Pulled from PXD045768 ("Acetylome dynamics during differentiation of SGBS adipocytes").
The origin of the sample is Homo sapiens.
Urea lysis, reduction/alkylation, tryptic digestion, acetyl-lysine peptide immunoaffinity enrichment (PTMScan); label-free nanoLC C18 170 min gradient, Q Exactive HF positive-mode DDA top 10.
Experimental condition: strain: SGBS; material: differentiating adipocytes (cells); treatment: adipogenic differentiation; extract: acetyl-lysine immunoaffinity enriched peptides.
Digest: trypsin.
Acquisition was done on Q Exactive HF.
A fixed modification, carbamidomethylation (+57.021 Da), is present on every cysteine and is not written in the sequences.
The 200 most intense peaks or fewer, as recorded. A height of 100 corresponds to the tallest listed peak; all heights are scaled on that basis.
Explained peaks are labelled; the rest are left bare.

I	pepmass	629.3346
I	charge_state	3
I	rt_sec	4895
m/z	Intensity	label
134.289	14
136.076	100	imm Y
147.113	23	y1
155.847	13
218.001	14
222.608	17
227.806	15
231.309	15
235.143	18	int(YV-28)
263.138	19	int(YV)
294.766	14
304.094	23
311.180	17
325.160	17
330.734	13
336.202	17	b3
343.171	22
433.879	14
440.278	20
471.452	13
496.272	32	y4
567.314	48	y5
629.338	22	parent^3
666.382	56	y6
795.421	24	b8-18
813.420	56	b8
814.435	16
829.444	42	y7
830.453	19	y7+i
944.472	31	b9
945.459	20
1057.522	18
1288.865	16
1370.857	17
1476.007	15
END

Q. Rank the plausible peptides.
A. VVHTVGGYMLYVATTFK
Certainty: confident, 99%
Close rivals: nothing close

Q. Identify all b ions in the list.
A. b3, b8 and b9.